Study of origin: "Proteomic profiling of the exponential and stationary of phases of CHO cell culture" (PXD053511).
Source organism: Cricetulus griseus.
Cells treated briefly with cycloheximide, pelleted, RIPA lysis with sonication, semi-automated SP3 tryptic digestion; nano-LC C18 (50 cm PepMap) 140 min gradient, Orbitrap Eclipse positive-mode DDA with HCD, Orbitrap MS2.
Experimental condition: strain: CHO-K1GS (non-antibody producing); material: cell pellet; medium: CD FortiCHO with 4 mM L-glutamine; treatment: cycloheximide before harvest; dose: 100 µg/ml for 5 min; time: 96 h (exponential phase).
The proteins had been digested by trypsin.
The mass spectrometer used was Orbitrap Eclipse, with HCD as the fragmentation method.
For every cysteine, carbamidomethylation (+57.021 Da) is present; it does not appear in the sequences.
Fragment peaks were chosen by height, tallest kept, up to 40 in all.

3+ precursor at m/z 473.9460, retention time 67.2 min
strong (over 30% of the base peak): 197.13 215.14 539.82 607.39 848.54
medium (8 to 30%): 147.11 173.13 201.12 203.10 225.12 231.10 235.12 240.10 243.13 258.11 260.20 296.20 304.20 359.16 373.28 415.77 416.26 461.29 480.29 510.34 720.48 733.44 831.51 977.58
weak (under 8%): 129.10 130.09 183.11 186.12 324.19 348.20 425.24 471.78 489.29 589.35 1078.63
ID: ELVTEQLPHLLK
How sure: 99%
Modified residues: none | Calculated mass: 1418.8133 Da | Share of listed intensity explained: 89% | Cleavages seen: 10 of 11
Fragment ions:
* 129.10 = y1-H2O
* 130.09 = y1-NH3
* 147.11 = y1
* 173.13 = internal-VT-CO
* 183.11 = internal-VT-H2O
* 201.12 = internal-VT
* 203.10 = internal-TE-CO
* 215.14 = a2
* 225.12 = b2-H2O
* 231.10 = internal-TE
* 235.12 = internal-PH
* 240.10 = internal-EQ-H2O
* 243.13 = b2
* 258.11 = internal-EQ
* 260.20 = y2
* 304.20 = y5^2
* 324.19 = b3-H2O
* 348.20 = internal-LPH
* 359.16 = internal-TEQ
* 373.28 = y3
* 416.26 = y7-NH3^2
* 425.24 = b4-H2O
* 461.29 = internal-LPHL
* 480.29 = y8-H2O^2
* 489.29 = y8^2
* 510.34 = y4
* 539.82 = y9^2
* 589.35 = y10^2
* 607.39 = y5
* 720.48 = y6
* 831.51 = y7-NH3
* 848.54 = y7
* 977.58 = y8
* 1078.63 = y9